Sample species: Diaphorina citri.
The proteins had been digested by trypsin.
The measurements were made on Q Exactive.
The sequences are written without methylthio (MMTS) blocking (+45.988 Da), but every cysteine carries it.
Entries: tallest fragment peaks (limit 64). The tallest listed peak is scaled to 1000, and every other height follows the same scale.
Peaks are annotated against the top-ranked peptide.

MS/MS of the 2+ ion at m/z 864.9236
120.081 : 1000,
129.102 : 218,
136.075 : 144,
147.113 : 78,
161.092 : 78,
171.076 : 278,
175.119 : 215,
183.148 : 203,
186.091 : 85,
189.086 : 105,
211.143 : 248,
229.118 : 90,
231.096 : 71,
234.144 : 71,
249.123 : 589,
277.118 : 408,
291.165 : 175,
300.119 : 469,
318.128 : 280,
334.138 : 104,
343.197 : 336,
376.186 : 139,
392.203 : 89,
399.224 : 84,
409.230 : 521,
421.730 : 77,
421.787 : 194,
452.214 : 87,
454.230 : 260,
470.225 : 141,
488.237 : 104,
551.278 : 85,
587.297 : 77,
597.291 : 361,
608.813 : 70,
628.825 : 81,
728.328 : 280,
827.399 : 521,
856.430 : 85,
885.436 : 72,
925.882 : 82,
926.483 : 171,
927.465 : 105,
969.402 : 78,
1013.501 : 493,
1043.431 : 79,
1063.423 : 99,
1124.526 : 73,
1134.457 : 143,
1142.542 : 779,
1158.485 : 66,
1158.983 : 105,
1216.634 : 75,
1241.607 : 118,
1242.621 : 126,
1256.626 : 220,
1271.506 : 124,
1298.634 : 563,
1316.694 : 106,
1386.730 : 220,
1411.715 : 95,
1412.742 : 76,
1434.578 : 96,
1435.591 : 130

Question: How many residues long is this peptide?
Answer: The peptide is 16 residues long.

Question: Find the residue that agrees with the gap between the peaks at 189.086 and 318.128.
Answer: The spacing of 129.042 matches glutamate (E), whose residue mass is 129.043.

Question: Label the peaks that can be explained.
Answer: y1 at 175.119; y3 at 409.230; y5 at 597.291; y6 at 728.328; y7 at 827.399; y9 at 1013.501; y10 at 1142.542; y11 at 1241.607; y12 at 1298.634; y13 at 1411.715; b2 at 189.086; b3 at 318.128; b5 at 488.237; b6 at 587.297; y3-NH3 at 392.203; y10-H2O at 1124.526; b2-H2O at 171.076; b3-H2O at 300.119; b5-H2O at 470.225; a2 at 161.092; internal VE at 229.118; internal TE at 231.096; internal ELGV at 399.224; y11+i at 1242.621

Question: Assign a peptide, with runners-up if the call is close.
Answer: STELGVESVVMGMPHR, probability 0.99

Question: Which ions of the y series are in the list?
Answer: y1, y3, y5, y6, y7, y9, y10, y11, y12 and y13.

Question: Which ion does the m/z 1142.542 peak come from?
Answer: Identity of m/z 1142.542: y10 - the last 10 residues (ESVVMGMPHR), charge 1+.

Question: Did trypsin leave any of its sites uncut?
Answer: No.

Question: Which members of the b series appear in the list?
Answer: b2, b3, b5 and b6.